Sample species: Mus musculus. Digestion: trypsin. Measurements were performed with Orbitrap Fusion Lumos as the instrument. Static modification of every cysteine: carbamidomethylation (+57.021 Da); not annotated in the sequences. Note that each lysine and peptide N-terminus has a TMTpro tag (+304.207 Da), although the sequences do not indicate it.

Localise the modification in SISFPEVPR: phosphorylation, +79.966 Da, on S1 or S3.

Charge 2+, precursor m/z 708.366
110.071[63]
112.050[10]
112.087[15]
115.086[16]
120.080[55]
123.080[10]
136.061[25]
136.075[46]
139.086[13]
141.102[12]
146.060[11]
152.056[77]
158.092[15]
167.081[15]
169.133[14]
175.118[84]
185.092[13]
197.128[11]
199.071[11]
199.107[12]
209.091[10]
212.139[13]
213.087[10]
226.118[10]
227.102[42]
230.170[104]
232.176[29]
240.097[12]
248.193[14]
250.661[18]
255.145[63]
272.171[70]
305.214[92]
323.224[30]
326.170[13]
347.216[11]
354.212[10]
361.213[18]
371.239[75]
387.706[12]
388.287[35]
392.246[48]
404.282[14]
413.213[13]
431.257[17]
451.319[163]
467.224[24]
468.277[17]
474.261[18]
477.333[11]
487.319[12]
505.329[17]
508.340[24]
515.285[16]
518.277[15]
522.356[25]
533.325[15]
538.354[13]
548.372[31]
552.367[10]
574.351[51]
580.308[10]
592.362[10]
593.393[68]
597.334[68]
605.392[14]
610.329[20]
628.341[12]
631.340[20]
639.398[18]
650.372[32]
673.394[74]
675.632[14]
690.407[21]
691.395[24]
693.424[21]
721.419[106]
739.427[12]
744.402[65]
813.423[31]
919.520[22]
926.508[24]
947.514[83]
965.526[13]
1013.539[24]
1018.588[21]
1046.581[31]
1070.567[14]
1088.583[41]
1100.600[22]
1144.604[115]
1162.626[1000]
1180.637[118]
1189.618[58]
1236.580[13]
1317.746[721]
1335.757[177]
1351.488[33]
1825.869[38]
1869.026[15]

A modification at S3 accounts for b1 at 392.246 and b2 at 505.329, whereas one at S1 does not. The peptide is SIS[Phospho]FPEVPR; the site is S3.

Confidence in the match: near certain, 99%
Labelled peaks: 721.419 -> b4-H3PO4, 305.214 -> whole tag, 175.118 -> y1, 947.514 -> b6-H3PO4, 371.239 -> y3, 272.171 -> y2, 597.334 -> y5, 744.402 -> y6, 255.145 -> y2-NH3, 120.080 -> imm. F, 574.351 -> b3-H3PO4, 392.246 -> b1, 1046.581 -> b7-H3PO4, 813.423 -> y7-H3PO4, 926.508 -> y8-H3PO4, 505.329 -> b2, 112.087 -> imm. R-NH3, 158.092 -> y1-NH3, 487.319 -> b2-H2O, 477.333 -> a2, 354.212 -> y3-NH3, 580.308 -> y5-NH3